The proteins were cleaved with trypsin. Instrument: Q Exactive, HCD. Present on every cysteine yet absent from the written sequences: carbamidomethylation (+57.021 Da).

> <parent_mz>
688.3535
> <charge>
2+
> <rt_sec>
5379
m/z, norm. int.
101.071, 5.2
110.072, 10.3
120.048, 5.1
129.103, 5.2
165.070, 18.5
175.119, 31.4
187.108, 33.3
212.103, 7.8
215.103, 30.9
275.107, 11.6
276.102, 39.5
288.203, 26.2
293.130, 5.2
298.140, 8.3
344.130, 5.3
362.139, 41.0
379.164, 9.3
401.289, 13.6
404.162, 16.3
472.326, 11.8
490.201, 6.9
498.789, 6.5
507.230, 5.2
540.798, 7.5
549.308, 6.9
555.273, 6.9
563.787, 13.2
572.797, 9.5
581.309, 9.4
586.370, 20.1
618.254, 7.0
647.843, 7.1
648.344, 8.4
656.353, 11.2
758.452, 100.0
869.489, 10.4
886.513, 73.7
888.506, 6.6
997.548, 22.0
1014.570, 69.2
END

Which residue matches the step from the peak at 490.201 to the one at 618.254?
gap=128.053; residue=glutamine (Q); residue mass=128.059

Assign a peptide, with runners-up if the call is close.
DVM[Oxidation]QQATNAILR
Reliability: 99%
Also possible: -

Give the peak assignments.
mz,ion
101.071,Q immonium
175.119,y1
187.108,a2
215.103,b2
276.102,int. M[Oxidation]Q
288.203,y2
298.140,b3-CH4SO
344.130,b3-H2O
362.139,b3
401.289,y3
404.162,int. M[Oxidation]QQ
472.326,y4
490.201,b4
498.789,y9-H2O++
549.308,y10-CH4SO++
572.797,y10-NH3++
581.309,y10++
586.370,y5
618.254,b5
656.353,p-CH4SO++
758.452,y7
869.489,y8-NH3
886.513,y8
997.548,y9-NH3
1014.570,y9

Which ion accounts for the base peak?
What appears at m/z 758.452 is y7, namely the last 7 residues (ATNAILR), charge 1+.

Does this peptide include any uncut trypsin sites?
None.